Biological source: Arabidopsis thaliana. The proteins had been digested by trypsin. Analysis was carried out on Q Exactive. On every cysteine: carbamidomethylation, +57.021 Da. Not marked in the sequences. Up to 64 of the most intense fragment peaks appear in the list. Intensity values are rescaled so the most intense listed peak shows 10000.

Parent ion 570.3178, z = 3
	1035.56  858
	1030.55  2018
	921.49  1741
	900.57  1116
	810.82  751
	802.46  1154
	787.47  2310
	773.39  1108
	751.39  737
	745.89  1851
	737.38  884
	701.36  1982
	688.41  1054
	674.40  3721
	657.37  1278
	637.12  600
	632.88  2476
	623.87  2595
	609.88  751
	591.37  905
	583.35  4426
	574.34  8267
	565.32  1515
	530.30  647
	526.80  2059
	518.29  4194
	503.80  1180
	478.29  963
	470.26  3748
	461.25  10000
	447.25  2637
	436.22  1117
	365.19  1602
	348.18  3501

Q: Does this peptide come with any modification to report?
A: None to report.

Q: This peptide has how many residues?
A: 15 residues.

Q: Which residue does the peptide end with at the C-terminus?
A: E, that is, glutamate.

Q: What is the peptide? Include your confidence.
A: QHVIIPNHILVPEAE
Probability: 0.99

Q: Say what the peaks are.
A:
461.25 b4-NH3
574.34 b5-NH3
583.35 b10++
518.29 b9-NH3++
470.26 b8++
674.40 PNHILV internal
623.87 b11-H2O++
632.88 b11++
526.80 b9++
921.49 b8-H2O
365.19 b3
802.46 b7
688.41 b6
478.29 b4
591.37 b5
1035.56 b9-NH3

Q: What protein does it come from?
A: Flocculation protein (DUF1296) (At3g07660, Q0WUY5), residues 367 to 381 (shared; other genes: 3).